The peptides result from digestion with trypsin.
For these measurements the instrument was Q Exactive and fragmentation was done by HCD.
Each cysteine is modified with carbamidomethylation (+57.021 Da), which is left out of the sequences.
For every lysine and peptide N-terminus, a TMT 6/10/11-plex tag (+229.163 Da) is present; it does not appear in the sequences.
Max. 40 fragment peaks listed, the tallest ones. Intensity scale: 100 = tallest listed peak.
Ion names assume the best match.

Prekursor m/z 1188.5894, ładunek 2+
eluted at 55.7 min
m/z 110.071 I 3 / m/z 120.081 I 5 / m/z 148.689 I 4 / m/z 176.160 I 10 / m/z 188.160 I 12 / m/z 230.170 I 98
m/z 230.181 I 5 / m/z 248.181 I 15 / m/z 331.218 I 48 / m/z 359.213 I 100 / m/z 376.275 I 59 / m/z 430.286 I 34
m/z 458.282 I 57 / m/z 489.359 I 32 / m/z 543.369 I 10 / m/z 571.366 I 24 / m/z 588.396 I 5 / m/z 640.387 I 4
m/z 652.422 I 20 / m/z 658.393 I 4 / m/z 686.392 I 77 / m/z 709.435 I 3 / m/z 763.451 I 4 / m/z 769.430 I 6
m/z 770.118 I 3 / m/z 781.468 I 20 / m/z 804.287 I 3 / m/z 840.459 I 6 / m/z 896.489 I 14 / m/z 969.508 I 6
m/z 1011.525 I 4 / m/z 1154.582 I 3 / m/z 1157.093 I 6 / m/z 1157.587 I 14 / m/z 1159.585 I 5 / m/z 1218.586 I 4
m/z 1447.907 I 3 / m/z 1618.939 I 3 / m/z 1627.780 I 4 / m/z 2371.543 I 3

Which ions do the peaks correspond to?
376.275 → y1+ +K
489.359 → y2+ +L
652.422 → y3+ +Y
781.468 → y4+ +E
896.489 → y5+ +D
1011.525 → y6+ +D
359.213 → b1+ +E
458.282 → b2+ +V
571.366 → b3+ +L
686.392 → b4+ +D
1218.586 → b9+
763.451 → y4-H2O+
769.430 → b5-CH4SO+
969.508 → b7-CH4SO+
1154.582 → b9-CH4SO+
331.218 → a1+
430.286 → a2+
543.369 → a3+
658.393 → a4+
120.081 → immonium F
230.170 → whole tag

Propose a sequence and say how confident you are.
EVLDM[Oxidation]AENAFDDEYLK
Probability: 0.99

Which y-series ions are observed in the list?
y1, y2, y3, y4, y5 and y6.

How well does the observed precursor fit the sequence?
Error in ppm: +1.4 (calculated m/z 1188.5877).

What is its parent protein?
Ecto-ADP-ribosyltransferase 3 (Art3, Q8R2G4), residues 27 to 42.

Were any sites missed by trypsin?
No, none.